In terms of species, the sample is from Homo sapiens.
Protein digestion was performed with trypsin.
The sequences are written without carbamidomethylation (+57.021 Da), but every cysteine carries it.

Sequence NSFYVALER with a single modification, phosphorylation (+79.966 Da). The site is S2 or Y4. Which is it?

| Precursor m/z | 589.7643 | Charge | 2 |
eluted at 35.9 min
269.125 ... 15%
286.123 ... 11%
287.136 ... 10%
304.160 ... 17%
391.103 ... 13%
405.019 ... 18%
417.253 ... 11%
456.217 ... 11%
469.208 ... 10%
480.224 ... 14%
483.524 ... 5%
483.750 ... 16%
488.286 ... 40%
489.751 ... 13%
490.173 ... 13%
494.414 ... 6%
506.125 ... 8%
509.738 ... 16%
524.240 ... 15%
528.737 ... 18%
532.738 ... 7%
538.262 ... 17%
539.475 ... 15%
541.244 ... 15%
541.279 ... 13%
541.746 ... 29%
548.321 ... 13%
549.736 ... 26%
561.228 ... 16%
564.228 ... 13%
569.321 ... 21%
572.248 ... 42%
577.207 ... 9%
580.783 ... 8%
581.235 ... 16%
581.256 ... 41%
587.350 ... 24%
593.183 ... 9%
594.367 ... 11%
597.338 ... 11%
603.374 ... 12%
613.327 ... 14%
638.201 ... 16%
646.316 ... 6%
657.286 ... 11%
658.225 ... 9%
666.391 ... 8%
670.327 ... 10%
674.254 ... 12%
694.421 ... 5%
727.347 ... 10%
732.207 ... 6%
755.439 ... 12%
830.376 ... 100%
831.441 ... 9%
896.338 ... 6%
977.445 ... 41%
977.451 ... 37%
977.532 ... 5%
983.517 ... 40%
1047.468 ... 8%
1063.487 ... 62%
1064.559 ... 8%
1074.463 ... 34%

The modification lies on Y4, hence NSFY(ph)VALER. Judged by y6 at 830.376 and y7 at 977.451, the fit is to Y4 and not to S2.

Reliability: near certain
Identified fragments: {"287.136": "y2-NH3", "304.160": "y2", "417.253": "y3", "480.224": "y7-H2O(2+)", "488.286": "y4", "490.173": "internal-FY(ph)V", "524.240": "y8-NH3(2+)", "532.738": "y8(2+)", "577.207": "internal-SFY(ph)V", "581.256": "precursor-NH3(2+)", "587.350": "y5", "830.376": "y6", "977.451": "y7", "1047.468": "y8-NH3"}